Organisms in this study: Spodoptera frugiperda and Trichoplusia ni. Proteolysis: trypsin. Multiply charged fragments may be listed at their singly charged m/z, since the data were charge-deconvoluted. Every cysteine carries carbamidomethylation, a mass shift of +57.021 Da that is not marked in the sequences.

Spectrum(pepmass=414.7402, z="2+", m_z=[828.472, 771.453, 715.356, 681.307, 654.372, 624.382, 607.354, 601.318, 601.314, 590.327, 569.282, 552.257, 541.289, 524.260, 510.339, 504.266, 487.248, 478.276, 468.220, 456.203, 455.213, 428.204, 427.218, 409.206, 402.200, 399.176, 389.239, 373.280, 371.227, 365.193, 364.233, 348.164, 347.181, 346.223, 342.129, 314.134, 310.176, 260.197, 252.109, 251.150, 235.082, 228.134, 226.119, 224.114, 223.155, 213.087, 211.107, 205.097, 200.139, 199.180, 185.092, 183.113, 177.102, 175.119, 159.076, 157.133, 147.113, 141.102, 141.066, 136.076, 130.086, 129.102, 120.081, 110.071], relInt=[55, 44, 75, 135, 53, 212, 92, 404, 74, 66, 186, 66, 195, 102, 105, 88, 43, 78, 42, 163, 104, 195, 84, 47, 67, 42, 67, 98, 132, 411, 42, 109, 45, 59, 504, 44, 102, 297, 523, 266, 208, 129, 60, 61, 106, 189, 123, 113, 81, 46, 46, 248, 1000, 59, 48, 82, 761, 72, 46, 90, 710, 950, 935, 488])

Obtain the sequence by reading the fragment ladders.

The precursor has m/z 414.7402 and charge 2+, which gives a neutral mass of 827.466 Da.

y series, C-terminal end first, starting from the mass of water plus a proton (19.018):
y1 147.113: +128.095 = K
y2 260.197: +113.084 = L/I
y3 373.280: +113.083 = L/I
y4 510.339: +137.059 = H
y5 624.382: +114.043 = N
y6 771.453: +147.071 = F
Last y ion to MH+: 57.02 = G

b-ion series, N-terminus onward, starting at 1.007 (a proton):
b2 205.097: +204.090 = possibly F + G (order not shown)
b4 456.203: +251.106 = possibly H + N (order not shown)
b5 569.282: +113.079 = L/I
(MH+ - H2O) less the final b ion: 241.18 = possibly K + L/I (order not shown)

The peptide that matches is GFNHLLK, with a calculated mass of 827.465 Da. Caveat: nothing in these steps tells L from I.

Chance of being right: 99%
What each peak is:
m/z 177.102: a2+
m/z 129.102: y1-H2O+
m/z 120.081: imm F
m/z 147.113: y1+
m/z 130.086: y1-NH3+
m/z 252.109: internal NH
m/z 110.071: imm H
m/z 365.193: internal NHL
m/z 260.197: y2+
m/z 251.150: internal HL
m/z 624.382: y5+
m/z 541.289: a5+
m/z 428.204: a4+
m/z 569.282: b5+
m/z 456.203: b4+
m/z 205.097: b2+
m/z 223.155: internal HL-CO
m/z 510.339: y4+
m/z 373.280: y3+
m/z 607.354: y5-NH3+
m/z 478.276: internal NHLL
m/z 552.257: b5-NH3+
m/z 224.114: internal NH-CO
m/z 828.472: precursor+
m/z 771.453: y6+
m/z 364.233: internal HLL
m/z 399.176: internal FNH